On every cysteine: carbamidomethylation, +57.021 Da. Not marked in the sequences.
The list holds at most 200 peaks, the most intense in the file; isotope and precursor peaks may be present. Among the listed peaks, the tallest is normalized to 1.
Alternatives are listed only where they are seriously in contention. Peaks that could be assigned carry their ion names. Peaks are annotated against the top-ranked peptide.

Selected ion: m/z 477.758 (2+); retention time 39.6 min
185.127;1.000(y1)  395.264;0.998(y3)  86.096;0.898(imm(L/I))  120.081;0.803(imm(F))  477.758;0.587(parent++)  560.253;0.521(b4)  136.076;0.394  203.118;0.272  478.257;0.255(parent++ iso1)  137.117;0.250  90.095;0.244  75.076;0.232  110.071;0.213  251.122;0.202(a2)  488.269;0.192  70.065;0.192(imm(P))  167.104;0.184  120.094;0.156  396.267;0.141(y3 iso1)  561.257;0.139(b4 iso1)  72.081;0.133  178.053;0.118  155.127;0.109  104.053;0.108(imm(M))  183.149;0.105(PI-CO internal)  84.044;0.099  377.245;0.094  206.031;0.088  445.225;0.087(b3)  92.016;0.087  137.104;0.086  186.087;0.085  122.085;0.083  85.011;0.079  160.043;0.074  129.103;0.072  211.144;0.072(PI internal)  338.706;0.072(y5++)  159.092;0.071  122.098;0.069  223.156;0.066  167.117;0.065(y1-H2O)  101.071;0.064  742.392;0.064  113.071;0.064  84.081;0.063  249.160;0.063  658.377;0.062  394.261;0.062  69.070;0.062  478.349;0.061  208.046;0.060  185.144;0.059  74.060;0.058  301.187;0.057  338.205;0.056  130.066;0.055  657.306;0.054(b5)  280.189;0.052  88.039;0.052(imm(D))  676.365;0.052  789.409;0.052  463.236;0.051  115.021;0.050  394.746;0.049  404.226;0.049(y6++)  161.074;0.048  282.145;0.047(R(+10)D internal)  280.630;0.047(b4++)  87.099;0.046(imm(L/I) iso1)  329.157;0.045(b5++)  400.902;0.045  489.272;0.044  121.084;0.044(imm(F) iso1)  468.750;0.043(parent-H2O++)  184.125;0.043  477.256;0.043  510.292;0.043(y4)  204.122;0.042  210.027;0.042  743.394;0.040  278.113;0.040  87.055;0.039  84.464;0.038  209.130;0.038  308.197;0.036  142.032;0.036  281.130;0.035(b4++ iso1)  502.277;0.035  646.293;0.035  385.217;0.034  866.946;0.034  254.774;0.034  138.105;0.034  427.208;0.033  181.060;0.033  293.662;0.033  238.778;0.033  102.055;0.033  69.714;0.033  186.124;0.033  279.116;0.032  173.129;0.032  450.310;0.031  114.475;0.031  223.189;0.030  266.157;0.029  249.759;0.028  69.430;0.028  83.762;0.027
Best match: FMR(+10)DPIR(+10), 99%
PTMs: a heavy SILAC label on R3 and a heavy SILAC label on R7; Chemical formula: C29[13C]12H67N5[15N]8O10S; Intensity explained: 53%; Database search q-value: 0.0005; Residues the ladder does not order: none

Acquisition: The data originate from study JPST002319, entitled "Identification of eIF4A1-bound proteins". The sample analysed here came from Homo sapiens. Recorded for this sample: strain: HEK293; material: cells; extract: streptavidin pulldown; silac mix: light naive cells vs heavy SBP-tagged eIF4A1-expressing cells. Proteins were cut into peptides with trypsin. The spectra were recorded on Q Exactive.